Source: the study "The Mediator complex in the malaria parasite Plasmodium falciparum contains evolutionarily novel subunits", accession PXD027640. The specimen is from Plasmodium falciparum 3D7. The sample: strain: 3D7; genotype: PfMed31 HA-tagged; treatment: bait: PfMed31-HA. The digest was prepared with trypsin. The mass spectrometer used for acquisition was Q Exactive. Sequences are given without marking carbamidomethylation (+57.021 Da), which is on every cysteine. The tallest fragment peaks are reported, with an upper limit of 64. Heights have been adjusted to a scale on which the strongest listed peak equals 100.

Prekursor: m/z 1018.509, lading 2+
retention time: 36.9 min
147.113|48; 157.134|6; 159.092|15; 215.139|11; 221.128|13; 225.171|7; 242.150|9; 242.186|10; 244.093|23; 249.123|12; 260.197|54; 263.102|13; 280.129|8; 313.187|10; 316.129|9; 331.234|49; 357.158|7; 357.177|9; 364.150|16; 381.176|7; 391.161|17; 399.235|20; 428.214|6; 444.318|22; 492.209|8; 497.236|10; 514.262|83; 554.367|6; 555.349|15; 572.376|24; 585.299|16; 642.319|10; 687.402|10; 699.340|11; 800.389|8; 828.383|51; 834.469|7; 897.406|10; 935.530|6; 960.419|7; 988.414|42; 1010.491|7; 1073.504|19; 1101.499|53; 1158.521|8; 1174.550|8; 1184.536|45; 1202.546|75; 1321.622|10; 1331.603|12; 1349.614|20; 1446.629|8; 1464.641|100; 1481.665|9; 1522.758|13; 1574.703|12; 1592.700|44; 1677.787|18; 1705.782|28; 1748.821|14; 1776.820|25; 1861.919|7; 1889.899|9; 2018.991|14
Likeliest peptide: RIEDAGGECLTFDQLALK
Conf.: high
Formula: C87H142N24O30S
Monoisotopic mass: 2035.0044 Da
Matched intensity: 91%
Bonds covered: 15 of 17
Protein's organism: Plasmodium falciparum
Observed mass: 2035.003 Da
Residues the ladder does not order: R1-E3
Interpreted peaks: b(13) (1464.641), b(4) (514.262), b(11) (1202.546), y(2) (260.197), b(10) (1101.499), b(8) (828.383), y(3) (331.234), y(1) (147.113), b(11)-H2O (1184.536), b(14) (1592.700), b(9) (988.414), b(15) (1705.782), b(16) (1776.820), y(5) (572.376), int DQ (244.093), y(4) (444.318), b(12) (1349.614), b(3) (399.235), a(10) (1073.504), a(15) (1677.787), int FDQ (391.161), int TFD (364.150), b(5) (585.299), y(5)-NH3 (555.349), y(16)-H2O (1748.821), int TF-CO (221.128), y(14) (1522.758), int FD (263.102), int TF (249.123), b(12)-H2O (1331.603), b(14)-H2O (1574.703), b(7) (699.340), int LT (215.139), b(4)-NH3 (497.236), b(6) (642.319), y(6) (687.402), int QLA (313.187), y(2)-H2O (242.186), a(12) (1321.622), b(17) (1889.899), int DQL (357.177), int QL (242.150), a(8) (800.389), b(13)-H2O (1446.629), int TFDQ (492.209), a(11) (1174.550), a(9) (960.419), y(7) (834.469), a(17) (1861.919), int DQLA (428.214)